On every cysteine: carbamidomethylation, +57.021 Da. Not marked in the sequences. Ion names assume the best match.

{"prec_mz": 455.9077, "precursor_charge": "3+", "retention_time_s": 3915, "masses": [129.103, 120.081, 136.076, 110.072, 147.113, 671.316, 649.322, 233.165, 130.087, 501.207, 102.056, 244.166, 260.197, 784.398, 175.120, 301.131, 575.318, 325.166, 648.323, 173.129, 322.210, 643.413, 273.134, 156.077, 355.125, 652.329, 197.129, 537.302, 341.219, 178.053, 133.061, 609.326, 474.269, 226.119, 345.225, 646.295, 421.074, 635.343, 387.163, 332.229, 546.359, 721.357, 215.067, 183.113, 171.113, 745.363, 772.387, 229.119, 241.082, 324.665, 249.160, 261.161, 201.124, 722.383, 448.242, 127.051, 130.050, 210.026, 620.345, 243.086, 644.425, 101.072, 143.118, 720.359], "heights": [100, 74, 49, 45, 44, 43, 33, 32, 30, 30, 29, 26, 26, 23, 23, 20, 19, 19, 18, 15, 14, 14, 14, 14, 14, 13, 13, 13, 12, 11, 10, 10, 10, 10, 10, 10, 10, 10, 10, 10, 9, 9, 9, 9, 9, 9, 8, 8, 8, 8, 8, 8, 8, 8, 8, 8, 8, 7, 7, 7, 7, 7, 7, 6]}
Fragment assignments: 175.120 -> y1 +R, 345.225 -> y3 +GI, 474.269 -> y4 +E, 575.318 -> y5 +T, 722.383 -> y6 +F, 101.072 -> imm Q, 102.056 -> imm E, 120.081 -> imm F
Best match: KQQTSAFTEGIR [very likely]
PTMs: none
Calculated monoisotopic mass: 1364.7048 Da
Mass error: -2.6 ppm
Intensity explained: 16%
Bonds covered: 5 of 11
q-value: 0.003
Protein: BEM1-interacting protein 1 (BOI1, P38041)

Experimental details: Organism of origin: Saccharomyces cerevisiae. Conditions of this sample: treatment: anti-FLAG pull-down (bait Xrn1-FLAG); extract: SDS-PAGE in-gel tryptic digest. Digestion was done with trypsin. How were the spectra acquired? On Q Exactive, using HCD.